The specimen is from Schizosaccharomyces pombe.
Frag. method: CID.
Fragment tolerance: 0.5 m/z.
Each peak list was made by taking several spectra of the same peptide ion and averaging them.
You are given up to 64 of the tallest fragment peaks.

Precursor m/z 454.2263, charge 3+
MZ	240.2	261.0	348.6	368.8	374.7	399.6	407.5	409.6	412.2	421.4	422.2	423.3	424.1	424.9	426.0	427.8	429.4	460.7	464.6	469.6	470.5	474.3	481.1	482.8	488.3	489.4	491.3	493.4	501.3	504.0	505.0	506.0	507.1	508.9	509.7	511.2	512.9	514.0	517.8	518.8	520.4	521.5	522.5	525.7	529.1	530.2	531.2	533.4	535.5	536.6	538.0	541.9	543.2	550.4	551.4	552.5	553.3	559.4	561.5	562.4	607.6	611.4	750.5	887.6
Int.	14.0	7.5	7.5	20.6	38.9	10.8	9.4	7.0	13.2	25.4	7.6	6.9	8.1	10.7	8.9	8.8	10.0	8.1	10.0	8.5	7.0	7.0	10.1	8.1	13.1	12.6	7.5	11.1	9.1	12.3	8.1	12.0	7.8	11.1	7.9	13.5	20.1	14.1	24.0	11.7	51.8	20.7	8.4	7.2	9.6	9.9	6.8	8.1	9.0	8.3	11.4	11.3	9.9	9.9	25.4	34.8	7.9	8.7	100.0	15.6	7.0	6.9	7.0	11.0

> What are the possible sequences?
Q(-17.03)QPHHTEPYIK
Confidence: 99%
Close rivals: none

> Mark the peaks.
240.2 is b2, 261.0 is y4 2+, 374.7 is y9 3+, 421.4 is b7 2+, 474.3 is b4, 512.9 is y8 2+, 520.4 is y4, 521.5 is y4 13C, 551.4 is b9 2+, 552.5 is y9-H2O 2+, 561.5 is y9 2+, 611.4 is b5, 750.5 is y6, 887.6 is y7

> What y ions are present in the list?
y4, y6, y7, y8 and y9.

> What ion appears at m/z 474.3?
m/z 474.3 represents b4, namely the first 4 residues (QQPH), charge 1+.

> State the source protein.
Putative purine nucleoside phosphorylase (SPAC1805.16c, Q9UTG1), residues 12 to 22.